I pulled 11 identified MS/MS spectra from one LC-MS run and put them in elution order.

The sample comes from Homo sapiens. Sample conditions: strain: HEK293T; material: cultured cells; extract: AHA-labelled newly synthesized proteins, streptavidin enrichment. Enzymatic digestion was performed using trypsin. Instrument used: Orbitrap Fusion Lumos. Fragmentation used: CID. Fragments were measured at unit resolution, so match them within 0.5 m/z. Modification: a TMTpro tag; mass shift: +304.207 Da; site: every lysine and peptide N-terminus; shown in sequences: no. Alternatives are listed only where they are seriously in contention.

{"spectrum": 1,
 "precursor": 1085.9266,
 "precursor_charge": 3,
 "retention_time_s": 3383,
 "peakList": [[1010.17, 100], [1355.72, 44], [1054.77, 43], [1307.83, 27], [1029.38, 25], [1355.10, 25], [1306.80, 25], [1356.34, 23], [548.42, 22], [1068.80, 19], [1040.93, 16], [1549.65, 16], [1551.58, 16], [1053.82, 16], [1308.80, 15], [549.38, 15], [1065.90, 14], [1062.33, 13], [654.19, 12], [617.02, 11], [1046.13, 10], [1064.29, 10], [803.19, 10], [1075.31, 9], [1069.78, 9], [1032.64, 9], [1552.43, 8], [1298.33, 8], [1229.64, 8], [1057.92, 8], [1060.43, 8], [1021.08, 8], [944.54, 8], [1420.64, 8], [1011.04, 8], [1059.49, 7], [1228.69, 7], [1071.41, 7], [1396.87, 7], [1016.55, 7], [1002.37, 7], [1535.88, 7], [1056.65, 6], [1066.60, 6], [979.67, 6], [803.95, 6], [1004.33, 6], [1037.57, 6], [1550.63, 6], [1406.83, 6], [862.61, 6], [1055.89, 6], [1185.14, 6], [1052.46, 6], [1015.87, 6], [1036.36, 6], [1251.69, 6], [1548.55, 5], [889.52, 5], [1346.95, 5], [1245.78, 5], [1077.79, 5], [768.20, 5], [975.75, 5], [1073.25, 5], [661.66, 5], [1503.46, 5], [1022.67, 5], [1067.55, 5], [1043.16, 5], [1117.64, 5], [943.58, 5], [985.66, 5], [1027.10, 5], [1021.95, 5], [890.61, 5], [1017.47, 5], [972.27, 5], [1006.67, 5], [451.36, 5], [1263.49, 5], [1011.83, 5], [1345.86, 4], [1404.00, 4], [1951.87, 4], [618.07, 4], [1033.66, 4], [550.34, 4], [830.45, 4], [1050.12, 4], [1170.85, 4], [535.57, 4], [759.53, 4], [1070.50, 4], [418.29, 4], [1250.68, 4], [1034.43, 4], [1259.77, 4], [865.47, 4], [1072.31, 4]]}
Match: LMPENPTYAETAVEVPNKDPK (prob. 90%)
Formula: C127[13C]21H238N28[15N]6O44S
Calculated monoisotopic mass: 3254.7679 Da
Protein's organism: Homo sapiens
Annotation:
- 418.29: b1
- 451.36: y1
- 548.42: y2
- 654.19: y6(2+)
- 803.19: b12-H2O(2+)
- 889.52: b5
- 975.75: b15(2+)
- 1077.79: y4-H2O
- 1250.68: b8
- 1306.80: y6
- 1355.10: b19(2+)
- 1551.58: b11
- 1552.43: b11+i

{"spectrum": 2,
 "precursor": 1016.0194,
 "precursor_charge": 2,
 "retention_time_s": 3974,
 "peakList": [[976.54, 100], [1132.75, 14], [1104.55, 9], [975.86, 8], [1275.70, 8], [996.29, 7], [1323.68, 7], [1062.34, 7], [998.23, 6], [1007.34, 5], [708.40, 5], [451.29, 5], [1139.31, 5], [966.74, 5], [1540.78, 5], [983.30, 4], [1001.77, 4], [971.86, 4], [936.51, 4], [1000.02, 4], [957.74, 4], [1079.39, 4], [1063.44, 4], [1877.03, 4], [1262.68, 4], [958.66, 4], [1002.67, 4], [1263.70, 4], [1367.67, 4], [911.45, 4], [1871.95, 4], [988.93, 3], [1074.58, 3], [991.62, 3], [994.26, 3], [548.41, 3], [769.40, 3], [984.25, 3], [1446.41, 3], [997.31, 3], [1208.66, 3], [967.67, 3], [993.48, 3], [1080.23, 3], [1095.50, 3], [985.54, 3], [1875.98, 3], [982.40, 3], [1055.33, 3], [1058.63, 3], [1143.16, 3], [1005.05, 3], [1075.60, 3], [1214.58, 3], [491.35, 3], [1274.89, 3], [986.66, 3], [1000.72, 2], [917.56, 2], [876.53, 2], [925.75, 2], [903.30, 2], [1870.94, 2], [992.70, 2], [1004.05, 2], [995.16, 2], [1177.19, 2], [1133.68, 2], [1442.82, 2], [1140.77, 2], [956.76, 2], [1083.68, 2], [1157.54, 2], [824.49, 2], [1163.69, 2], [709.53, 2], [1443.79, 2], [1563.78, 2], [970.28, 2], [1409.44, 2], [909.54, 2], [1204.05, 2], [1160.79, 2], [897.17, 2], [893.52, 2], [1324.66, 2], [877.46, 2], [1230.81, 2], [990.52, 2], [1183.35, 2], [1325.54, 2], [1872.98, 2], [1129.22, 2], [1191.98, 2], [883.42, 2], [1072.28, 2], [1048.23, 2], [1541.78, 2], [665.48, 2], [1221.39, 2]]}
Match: ADYDNLVLDYEQLR (prob. 90%)
Formula: C84[13C]7H140N20[15N]2O30
Calculated monoisotopic mass: 2030.0281 Da
Protein's organism: Homo sapiens
Annotation:
- 491.35: b2
- 708.40: y5
- 709.53: y5+i
- 769.40: b4
- 883.42: b5
- 936.51: y7
- 1095.50: b7
- 1208.66: b8
- 1262.68: y10
- 1263.70: y10+i
- 1323.68: b9
- 1324.66: b9+i
- 1540.78: y12
- 1541.78: y12+i

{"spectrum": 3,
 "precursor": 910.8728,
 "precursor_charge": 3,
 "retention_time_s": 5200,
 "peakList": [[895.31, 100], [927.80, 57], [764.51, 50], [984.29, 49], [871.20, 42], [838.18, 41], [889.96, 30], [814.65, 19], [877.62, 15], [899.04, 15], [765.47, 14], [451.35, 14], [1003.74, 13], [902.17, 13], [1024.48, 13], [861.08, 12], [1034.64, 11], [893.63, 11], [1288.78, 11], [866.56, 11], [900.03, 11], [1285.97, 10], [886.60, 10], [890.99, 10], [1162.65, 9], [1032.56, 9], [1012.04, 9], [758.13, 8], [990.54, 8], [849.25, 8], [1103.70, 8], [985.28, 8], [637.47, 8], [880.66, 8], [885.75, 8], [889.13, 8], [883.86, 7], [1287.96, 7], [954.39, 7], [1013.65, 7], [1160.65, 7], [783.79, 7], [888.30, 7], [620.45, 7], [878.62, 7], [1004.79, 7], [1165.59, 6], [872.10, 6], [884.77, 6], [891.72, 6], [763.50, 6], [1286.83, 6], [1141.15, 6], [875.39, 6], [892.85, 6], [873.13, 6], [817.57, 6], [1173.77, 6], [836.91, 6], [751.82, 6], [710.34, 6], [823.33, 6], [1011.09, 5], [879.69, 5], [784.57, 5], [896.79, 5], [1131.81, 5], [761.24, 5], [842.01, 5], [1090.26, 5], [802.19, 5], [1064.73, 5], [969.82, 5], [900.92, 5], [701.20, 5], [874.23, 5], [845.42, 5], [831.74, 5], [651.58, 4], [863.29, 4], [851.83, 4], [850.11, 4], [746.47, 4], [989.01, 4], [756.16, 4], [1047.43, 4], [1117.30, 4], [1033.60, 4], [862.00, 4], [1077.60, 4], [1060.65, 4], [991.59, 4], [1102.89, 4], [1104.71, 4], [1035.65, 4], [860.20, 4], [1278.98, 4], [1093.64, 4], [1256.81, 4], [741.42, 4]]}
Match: YKEDGEALLILLPSEK (prob. 99%)
Formula: C107[13C]21H211N21[15N]6O36
Calculated monoisotopic mass: 2729.6037 Da
Protein's organism: Homo sapiens
Annotation:
- 451.35: y1
- 758.13: b8(2+)
- 764.51: y4
- 814.65: b9(2+)
- 871.20: b10(2+)
- 877.62: y5
- 878.62: y5+i
- 927.80: b11(2+)
- 984.29: b12(2+)
- 990.54: y6
- 991.59: y6+i
- 1032.56: b13(2+)
- 1103.70: y7
- 1104.71: y7+i

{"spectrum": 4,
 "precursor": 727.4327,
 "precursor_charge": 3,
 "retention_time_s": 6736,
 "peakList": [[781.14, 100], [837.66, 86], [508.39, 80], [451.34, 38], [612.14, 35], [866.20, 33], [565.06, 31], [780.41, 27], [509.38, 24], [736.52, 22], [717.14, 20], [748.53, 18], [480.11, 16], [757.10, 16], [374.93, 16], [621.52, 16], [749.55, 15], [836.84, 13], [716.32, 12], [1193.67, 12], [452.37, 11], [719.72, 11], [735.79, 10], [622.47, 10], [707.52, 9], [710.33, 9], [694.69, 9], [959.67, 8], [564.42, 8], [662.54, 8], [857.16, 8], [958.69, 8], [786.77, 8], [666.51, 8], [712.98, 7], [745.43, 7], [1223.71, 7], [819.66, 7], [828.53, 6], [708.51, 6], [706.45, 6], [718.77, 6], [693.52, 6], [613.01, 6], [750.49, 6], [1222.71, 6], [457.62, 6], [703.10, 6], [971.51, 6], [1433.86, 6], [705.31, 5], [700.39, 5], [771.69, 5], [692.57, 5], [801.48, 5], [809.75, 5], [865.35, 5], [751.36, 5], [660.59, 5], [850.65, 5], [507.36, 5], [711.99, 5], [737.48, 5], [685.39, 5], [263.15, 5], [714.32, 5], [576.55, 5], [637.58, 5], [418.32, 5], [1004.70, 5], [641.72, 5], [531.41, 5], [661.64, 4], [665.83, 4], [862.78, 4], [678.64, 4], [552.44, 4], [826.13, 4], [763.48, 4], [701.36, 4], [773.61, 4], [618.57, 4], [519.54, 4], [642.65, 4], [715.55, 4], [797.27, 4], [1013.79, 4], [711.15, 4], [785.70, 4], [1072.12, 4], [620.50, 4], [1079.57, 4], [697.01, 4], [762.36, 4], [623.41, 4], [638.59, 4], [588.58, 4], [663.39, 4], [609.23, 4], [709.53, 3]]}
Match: DISQLQIDLTGALGK (prob. 99%)
Formula: C84[13C]14H168N20[15N]4O30
Calculated monoisotopic mass: 2179.2709 Da
Protein's organism: Homo sapiens
Annotation:
- 374.93: b4(2+)
- 451.34: y1
- 452.37: y1+i
- 508.39: y2
- 509.38: y2+i
- 620.50: b3
- 621.52: y3
- 660.59: y10(2+)
- 692.57: y4
- 707.52: b10-H2O(2+)
- 716.32: b10(2+)
- 717.14: y11(2+)
- 748.53: b4
- 749.55: y5
- 750.49: y5+i
- 780.41: b12(2+)
- 781.14: y12(2+)
- 836.84: b13(2+)
- 850.65: y6

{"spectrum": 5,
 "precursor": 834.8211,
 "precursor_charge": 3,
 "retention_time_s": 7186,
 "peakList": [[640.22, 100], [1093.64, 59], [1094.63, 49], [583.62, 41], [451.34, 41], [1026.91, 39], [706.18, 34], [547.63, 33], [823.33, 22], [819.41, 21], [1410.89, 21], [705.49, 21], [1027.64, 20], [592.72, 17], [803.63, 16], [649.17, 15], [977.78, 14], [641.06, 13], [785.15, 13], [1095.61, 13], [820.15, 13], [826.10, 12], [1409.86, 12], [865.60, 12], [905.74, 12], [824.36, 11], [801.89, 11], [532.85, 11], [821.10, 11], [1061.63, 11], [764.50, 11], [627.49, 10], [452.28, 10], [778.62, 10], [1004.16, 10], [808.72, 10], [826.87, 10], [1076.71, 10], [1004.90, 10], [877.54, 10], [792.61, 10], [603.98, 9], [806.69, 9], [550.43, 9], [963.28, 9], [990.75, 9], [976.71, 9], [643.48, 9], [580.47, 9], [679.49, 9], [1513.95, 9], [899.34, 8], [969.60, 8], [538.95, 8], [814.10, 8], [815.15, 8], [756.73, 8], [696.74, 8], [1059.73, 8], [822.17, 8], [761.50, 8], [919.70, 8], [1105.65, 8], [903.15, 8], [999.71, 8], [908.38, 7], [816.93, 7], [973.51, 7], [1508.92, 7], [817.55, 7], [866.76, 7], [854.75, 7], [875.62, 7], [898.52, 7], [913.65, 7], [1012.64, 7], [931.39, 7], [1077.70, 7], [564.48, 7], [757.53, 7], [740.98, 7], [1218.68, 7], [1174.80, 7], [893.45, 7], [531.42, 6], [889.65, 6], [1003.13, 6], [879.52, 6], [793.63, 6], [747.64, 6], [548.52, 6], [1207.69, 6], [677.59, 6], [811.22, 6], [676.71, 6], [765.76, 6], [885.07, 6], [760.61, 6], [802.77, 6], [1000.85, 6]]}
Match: LIYSTSITLLPMSNNVK (prob. 99%)
Formula: C101[13C]14H194N22[15N]4O32S
Calculated monoisotopic mass: 2501.4424 Da
Protein's organism: Homo sapiens
Annotation:
- 451.34: y1
- 452.28: y1+i
- 531.42: b2
- 547.63: y7(2+)
- 550.43: y2
- 583.62: b8-H2O(2+)
- 592.72: b8(2+)
- 603.98: y8(2+)
- 640.22: b9-H2O(2+)
- 649.17: b9(2+)
- 705.49: b10(2+)
- 761.50: y4-NH3
- 778.62: y4
- 819.41: b12(2+)
- 865.60: y5
- 866.76: y5+i
- 969.60: b6
- 1026.91: b16(2+)
- 1093.64: y7
- 1094.63: y7+i
- 1409.86: b10

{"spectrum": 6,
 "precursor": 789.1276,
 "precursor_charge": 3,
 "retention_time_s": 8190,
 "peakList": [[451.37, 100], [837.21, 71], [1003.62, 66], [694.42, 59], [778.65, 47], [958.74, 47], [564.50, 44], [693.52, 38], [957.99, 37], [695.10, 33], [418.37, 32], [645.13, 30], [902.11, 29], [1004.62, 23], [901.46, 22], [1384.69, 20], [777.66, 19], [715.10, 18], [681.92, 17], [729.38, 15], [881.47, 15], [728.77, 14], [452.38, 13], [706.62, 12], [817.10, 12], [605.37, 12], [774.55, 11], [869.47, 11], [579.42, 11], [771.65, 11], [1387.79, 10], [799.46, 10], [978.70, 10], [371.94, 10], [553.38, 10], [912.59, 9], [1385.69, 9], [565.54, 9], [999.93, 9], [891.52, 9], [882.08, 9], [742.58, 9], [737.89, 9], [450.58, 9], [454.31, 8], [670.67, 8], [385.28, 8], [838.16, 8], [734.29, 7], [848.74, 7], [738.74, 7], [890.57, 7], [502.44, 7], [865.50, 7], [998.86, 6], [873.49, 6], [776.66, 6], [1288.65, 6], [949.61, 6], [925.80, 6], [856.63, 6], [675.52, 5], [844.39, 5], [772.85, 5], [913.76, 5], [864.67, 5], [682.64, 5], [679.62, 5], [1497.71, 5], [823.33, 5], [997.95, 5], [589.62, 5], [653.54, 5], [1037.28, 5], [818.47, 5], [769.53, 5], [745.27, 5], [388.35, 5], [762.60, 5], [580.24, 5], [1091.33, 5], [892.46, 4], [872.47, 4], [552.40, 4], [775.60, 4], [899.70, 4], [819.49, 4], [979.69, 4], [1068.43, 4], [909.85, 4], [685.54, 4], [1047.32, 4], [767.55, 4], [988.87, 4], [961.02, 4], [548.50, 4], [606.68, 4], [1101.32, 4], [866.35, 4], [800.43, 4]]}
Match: LPPYDIPGMVSVVELK (prob. 99%)
Formula: C98[13C]14H183N19[15N]4O29S
Calculated monoisotopic mass: 2364.3624 Da
Protein's organism: Homo sapiens
Annotation:
- 418.37: b1
- 451.37: y1
- 452.38: y1+i
- 564.50: y2
- 565.54: y2+i
- 579.42: b8(2+)
- 645.13: b9(2+)
- 675.52: y3-H2O
- 681.92: y10(2+)
- 693.52: y3
- 694.42: b10(2+)
- 737.89: b11(2+)
- 774.55: y4-H2O
- 778.65: b12-H2O(2+)
- 837.21: b13(2+)
- 890.57: b5
- 891.52: y5
- 892.46: y5+i
- 901.46: b14(2+)
- 957.99: b15(2+)
- 978.70: y6
- 979.69: y6+i
- 1003.62: b6
- 1004.62: b6+i
- 1387.79: b10

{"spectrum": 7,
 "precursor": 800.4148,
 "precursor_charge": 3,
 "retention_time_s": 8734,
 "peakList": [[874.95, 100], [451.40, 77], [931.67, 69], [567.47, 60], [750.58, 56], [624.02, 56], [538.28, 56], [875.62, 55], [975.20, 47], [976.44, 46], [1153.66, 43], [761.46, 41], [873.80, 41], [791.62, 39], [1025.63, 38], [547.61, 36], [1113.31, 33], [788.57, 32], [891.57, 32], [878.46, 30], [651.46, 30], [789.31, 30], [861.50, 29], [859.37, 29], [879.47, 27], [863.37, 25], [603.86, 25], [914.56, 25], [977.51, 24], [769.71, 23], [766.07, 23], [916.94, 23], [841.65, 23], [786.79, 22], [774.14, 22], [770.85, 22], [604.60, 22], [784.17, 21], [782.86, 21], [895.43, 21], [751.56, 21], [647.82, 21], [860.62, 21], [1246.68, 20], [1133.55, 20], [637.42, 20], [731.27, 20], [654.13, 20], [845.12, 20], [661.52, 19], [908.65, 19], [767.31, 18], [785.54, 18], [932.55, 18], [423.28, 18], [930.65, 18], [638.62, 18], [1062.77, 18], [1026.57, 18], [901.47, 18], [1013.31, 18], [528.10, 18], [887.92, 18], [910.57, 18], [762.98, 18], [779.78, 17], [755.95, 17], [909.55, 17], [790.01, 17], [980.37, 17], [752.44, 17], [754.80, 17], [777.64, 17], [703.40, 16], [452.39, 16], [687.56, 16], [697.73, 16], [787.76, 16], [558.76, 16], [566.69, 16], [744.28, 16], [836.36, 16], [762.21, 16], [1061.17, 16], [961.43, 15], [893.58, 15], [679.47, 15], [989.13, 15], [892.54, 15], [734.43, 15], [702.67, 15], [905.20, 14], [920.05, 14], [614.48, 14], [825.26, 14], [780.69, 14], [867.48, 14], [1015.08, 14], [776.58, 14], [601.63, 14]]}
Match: LDDGWNQIQFNLLDFTR (prob. 90%)
Formula: C103[13C]7H164N26[15N]2O32
Calculated monoisotopic mass: 2398.2242 Da
Protein's organism: Homo sapiens
Annotation:
- 423.28: y3
- 538.28: y4
- 624.02: b8(2+)
- 651.46: y5
- 761.46: b10(2+)
- 861.50: y7-NH3
- 874.95: b12(2+)
- 878.46: y7
- 891.57: b5
- 892.54: b5+i
- 931.67: b13(2+)
- 989.13: b14(2+)
- 1025.63: y8
- 1026.57: y8+i
- 1062.77: b15(2+)
- 1113.31: b16(2+)
- 1133.55: b7
- 1153.66: y9
- 1246.68: b8

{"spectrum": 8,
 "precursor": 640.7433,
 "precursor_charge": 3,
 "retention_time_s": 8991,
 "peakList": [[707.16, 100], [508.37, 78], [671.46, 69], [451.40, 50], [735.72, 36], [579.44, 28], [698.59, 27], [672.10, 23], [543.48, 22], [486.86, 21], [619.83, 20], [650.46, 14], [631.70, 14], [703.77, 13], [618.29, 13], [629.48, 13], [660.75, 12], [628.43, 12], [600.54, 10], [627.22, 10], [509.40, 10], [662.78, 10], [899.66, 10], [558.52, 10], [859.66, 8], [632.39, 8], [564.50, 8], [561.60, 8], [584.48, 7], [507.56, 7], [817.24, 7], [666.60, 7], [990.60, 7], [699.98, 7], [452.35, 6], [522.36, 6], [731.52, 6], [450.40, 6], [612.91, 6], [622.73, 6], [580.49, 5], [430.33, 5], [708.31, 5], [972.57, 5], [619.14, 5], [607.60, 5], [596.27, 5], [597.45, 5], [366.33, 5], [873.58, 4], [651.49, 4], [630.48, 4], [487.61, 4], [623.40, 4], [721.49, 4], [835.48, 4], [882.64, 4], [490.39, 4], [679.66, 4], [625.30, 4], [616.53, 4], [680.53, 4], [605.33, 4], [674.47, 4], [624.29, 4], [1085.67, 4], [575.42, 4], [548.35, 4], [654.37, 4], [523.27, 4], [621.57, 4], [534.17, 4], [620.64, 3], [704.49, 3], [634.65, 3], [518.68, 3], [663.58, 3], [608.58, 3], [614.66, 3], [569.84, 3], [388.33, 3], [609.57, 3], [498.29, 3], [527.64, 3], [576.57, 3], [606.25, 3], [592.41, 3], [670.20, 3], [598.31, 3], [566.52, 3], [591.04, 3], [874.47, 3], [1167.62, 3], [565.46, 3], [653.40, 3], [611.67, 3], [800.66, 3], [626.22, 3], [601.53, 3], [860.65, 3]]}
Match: SIILQLLNAAAGK (prob. 99%)
Formula: C75[13C]14H156N18[15N]4O23
Calculated monoisotopic mass: 1919.2065 Da
Protein's organism: Homo sapiens
Annotation:
- 451.40: y1
- 452.35: y1+i
- 486.86: b6(2+)
- 508.37: y2
- 509.40: y2+i
- 543.48: b7(2+)
- 579.44: y3
- 580.49: y3+i
- 600.54: b8(2+) or b3-H2O
- 627.22: b9-H2O(2+)
- 650.46: y4
- 651.49: y4+i
- 671.46: b10(2+)
- 707.16: b11(2+)
- 721.49: y5
- 731.52: b4
- 735.72: b12(2+)
- 835.48: y6
- 859.66: b5
- 860.65: b5+i

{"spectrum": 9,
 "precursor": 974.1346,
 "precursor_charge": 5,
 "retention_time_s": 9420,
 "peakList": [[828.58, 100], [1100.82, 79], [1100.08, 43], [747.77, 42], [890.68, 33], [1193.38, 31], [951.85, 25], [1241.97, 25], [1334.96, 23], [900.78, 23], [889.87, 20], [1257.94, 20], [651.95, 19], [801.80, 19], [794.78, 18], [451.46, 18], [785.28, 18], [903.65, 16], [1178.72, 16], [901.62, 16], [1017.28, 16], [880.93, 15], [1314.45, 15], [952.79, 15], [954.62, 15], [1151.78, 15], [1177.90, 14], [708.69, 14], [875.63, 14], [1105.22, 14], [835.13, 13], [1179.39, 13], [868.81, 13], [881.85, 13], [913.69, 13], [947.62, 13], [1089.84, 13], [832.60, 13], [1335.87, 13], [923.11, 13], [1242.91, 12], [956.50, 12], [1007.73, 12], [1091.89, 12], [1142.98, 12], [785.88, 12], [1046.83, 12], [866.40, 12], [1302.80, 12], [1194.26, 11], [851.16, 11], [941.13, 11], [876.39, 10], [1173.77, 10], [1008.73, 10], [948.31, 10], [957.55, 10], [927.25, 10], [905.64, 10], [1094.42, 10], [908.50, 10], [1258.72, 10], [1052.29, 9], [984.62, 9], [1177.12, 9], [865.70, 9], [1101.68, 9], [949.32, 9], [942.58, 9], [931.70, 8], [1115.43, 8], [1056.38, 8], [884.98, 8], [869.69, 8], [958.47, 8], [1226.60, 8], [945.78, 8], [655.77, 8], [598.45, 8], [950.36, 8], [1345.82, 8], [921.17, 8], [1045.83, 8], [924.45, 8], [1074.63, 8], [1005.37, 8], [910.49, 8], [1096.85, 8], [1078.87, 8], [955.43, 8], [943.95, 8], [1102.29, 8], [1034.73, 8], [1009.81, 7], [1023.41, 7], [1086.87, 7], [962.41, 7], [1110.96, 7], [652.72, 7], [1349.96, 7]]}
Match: KNTPFLYDLVMTHALEWPSLTAQWLPDVTRPEGK (prob. 98%)
Formula: C207[13C]21H352N48[15N]6O60S
Calculated monoisotopic mass: 4865.6400 Da
Protein's organism: Homo sapiens
Annotation:
- 451.46: y1
- 655.77: b6(2+)
- 708.69: y10(2+)
- 794.78: b8(2+)
- 851.16: b9(2+)
- 890.68: y5
- 951.85: y14(2+) or b19(3+)
- 1100.08: y17(2+)
- 1193.38: y18(2+)
- 1241.97: b16(2+)
- 1257.94: y19(2+)
- 1302.80: y9
- 1314.45: y20(2+)
- 1334.96: b17(2+)
- 1349.96: y21(2+)

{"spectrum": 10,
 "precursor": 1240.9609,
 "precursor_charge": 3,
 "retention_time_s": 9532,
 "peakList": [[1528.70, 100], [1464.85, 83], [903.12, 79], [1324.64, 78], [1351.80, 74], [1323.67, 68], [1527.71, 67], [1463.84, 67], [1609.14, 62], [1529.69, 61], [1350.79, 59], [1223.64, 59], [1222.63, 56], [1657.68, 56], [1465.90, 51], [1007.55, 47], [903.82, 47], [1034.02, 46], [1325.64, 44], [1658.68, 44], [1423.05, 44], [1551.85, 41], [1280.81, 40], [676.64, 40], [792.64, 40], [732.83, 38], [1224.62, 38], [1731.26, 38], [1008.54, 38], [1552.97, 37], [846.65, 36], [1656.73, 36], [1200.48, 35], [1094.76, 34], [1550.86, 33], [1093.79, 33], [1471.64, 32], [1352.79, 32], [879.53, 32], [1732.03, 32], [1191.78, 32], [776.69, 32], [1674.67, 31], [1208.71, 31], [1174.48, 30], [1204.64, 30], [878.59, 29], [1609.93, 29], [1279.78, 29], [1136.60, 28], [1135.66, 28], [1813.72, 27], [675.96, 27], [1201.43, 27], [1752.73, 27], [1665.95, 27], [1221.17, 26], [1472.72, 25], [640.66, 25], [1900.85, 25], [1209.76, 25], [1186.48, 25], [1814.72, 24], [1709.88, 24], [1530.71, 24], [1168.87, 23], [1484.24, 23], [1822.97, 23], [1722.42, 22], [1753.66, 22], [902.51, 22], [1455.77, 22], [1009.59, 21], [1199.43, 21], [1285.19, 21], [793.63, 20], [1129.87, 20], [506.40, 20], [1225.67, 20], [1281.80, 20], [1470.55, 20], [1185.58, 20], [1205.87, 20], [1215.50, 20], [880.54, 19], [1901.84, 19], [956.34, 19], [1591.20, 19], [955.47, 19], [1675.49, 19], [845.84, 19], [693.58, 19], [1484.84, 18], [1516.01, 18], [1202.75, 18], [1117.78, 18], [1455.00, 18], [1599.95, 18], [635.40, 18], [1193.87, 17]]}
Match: LFQVSTLDAALSGTLSGVEGFTSQEDQEMLSR (prob. 99%)
Formula: C154[13C]7H259N39[15N]2O57S
Calculated monoisotopic mass: 3719.8525 Da
Protein's organism: Homo sapiens
Annotation:
- 506.40: y4
- 635.40: y5
- 693.58: b3
- 792.64: b4
- 793.63: b4+i
- 878.59: y7 or y15(2+)
- 879.53: b5
- 880.54: b5+i
- 1007.55: y8
- 1008.54: y8+i
- 1093.79: b7
- 1129.87: y21(2+)
- 1135.66: y9
- 1186.48: y22(2+)
- 1191.78: b8-NH3
- 1204.64: y10-H2O
- 1208.71: b8
- 1209.76: b8+i
- 1222.63: y10
- 1279.78: b9
- 1323.67: y11
- 1350.79: b10
- 1463.84: b11
- 1527.71: y13
- 1550.86: b12
- 1656.73: y14

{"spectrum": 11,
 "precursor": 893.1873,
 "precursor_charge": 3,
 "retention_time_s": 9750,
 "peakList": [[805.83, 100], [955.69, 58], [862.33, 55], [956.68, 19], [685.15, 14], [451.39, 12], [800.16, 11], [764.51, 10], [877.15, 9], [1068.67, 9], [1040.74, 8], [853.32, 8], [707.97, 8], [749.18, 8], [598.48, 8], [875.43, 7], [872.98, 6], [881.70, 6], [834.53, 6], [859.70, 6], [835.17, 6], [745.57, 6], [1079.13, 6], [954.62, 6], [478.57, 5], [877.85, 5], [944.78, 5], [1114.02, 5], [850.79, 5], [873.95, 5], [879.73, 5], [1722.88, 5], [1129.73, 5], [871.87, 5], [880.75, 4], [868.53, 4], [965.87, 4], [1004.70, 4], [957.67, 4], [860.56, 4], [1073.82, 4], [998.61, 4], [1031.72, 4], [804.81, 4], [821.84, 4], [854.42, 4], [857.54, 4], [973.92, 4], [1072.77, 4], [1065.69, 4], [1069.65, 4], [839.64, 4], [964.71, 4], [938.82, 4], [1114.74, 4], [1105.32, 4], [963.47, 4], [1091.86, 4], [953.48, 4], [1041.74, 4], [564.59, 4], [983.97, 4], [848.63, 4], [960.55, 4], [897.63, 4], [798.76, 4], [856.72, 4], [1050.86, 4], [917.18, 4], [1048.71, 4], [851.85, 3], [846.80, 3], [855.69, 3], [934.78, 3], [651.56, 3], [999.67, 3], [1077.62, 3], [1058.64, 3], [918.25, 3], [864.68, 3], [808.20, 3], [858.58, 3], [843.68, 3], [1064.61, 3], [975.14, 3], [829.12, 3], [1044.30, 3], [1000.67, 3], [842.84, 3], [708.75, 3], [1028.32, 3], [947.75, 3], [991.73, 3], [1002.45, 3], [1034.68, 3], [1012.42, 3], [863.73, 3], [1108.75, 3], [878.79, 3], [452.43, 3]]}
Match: SFSTAVTEQLQLLPLFFK (prob. 99%)
Formula: C115[13C]14H203N23[15N]4O33
Calculated monoisotopic mass: 2676.5388 Da
Protein's organism: Homo sapiens
Annotation:
- 451.39: y1
- 452.43: y1+i
- 685.15: b10(2+)
- 745.57: y3
- 749.18: b11(2+)
- 805.83: b12(2+)
- 853.32: b13-H2O(2+)
- 862.33: b13(2+)
- 897.63: b6
- 955.69: y5
- 956.68: y5+i
- 998.61: b7
- 999.67: b7+i
- 1040.74: b16(2+)
- 1068.67: y6
- 1069.65: y6+i